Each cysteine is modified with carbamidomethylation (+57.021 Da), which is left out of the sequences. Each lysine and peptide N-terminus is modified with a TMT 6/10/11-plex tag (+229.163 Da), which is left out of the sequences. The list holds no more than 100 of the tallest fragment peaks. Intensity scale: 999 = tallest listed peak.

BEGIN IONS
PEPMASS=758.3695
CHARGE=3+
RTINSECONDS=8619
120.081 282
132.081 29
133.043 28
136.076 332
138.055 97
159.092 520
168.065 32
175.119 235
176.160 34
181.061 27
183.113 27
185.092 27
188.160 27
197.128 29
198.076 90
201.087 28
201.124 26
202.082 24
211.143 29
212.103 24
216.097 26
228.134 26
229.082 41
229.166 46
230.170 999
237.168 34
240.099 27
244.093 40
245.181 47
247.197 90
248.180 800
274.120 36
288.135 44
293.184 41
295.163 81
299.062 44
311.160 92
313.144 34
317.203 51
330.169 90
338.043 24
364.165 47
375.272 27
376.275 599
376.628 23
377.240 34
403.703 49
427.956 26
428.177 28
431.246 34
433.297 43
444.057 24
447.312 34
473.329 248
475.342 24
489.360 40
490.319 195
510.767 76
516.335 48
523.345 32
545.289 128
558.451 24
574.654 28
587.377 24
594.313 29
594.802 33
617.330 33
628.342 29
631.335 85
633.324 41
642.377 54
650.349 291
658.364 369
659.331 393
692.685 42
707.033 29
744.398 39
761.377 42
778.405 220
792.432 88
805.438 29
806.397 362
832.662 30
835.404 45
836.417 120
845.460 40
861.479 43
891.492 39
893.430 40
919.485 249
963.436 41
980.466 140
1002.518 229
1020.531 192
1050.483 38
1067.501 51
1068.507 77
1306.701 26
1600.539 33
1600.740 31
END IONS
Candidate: SNNNFLTWSSNECNK, 99%
Modified residues: only the fixed ones
Chemical formula: C91[13C]8H151N25[15N]2O32S
Calculated mass: 2272.0948 Da
Precursor error: -3.6 ppm
Matched intensity: 52%
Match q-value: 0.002
Precursor neutral mass: 2272.087 Da
Assigned peaks: 120.081 -> F immonium, 133.043 -> C(cam) immonium, 159.092 -> W immonium, 230.170 -> intact tag, 317.203 -> b1, 376.275 -> y1, 431.246 -> b2, 490.319 -> y2, 545.289 -> b3, 631.335 -> a4, 633.324 -> y3-NH3, 650.349 -> y3, 659.331 -> b4, 761.377 -> y4-H2O, 778.405 -> a5, 806.397 -> b5, 891.492 -> a6, 893.430 -> y5, 919.485 -> b6, 963.436 -> y6-NH3, 980.466 -> y6, 1002.518 -> b7-H2O, 1020.531 -> b7, 1067.501 -> y7

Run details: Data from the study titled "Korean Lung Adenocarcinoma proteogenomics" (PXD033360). Sample organism: Homo sapiens. The sample: material: lung tissue; clinical group: never-smoker lung adenocarcinoma without EGFR or ALK alteration; extract: tryptic peptides, high-pH reversed-phase fraction, global proteome; fraction: 2. The protease here was trypsin. Setup: Q Exactive, HCD.